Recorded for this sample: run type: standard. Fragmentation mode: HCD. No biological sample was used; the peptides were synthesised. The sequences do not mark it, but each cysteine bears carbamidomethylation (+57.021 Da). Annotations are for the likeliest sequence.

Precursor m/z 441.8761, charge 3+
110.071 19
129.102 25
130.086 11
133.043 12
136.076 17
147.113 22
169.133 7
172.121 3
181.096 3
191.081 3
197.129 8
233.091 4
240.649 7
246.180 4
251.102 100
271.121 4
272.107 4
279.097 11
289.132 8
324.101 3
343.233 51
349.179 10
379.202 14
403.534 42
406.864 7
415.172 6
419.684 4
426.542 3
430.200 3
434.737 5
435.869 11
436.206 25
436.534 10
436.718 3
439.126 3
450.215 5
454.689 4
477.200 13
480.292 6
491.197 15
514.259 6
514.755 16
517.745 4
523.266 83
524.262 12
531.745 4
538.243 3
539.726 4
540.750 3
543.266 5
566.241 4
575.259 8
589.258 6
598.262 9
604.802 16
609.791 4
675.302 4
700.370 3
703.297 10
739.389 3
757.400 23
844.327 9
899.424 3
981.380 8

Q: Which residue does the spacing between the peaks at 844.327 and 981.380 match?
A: The residue matching the gap of 137.053 is histidine (H), residue mass 137.059.

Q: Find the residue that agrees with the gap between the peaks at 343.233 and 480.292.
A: For a gap of 137.059, the match is histidine (H), with residue mass 137.059.

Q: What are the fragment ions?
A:
y1 +K 147.113
y2 +V 246.180
y3 +P 343.233
y3^2 172.121
y4 +H 480.292
y4^2 240.649
y6 +GY 700.370
y7 +G 757.400
y7^2 379.202
y9^2 +CK 523.266
y9^3 349.179
y10^2 +Y 604.802
y10^3 403.534
b2 +DY 279.097
b3 +C 439.126
b7 844.327
b8 +H 981.380
b8^2 491.197
b9^2 +P 539.726
b10^2 +V 589.258
y1-H2O 129.102
y1-NH3 130.086
y8-NH3^2 434.737
y9-NH3^2 514.755
a2 251.102
p-H2O^3 435.869
p-NH3^3 436.206
int. PV-CO 169.133
int. PV 197.129
int. CK 289.132
int. YC 324.101
int. GGYH 415.172
immonium H 110.071
immonium C(cam) 133.043
immonium Y 136.076

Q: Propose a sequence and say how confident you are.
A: DYCKGGYHPVK (prob. 99%)